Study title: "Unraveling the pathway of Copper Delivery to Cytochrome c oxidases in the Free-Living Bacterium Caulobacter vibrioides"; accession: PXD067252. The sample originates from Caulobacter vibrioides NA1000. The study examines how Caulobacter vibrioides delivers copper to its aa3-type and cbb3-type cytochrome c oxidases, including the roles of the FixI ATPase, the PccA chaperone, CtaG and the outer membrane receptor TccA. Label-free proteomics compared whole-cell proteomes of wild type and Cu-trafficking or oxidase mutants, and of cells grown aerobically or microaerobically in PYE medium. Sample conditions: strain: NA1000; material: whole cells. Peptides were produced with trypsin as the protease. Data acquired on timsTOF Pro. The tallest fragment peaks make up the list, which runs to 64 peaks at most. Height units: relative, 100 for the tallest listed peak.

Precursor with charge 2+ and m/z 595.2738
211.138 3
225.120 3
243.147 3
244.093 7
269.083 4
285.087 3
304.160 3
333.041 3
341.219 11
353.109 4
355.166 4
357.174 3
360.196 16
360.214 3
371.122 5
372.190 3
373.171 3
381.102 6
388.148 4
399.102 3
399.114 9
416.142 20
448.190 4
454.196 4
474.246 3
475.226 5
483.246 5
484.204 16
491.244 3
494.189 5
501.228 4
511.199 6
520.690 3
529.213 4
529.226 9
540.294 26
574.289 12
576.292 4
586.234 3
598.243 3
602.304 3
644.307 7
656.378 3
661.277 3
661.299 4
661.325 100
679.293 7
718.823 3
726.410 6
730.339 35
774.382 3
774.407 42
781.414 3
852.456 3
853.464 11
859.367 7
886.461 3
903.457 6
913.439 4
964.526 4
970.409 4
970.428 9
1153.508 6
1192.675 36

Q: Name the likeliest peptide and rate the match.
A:
* GDNEISVDANR	99%

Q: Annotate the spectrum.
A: 360.196 y3, 475.226 y4, 574.289 y5, 661.325 y6, 774.407 y7, 903.457 y8, 416.142 b4, 529.226 b5, 644.307 y6-NH3, 269.083 b3-H2O, 399.114 b4-NH3, 598.243 b6-H2O, 388.148 a4, 501.228 a5, 244.093 int. NE, 357.174 int. NEI, 373.171 int. SVDA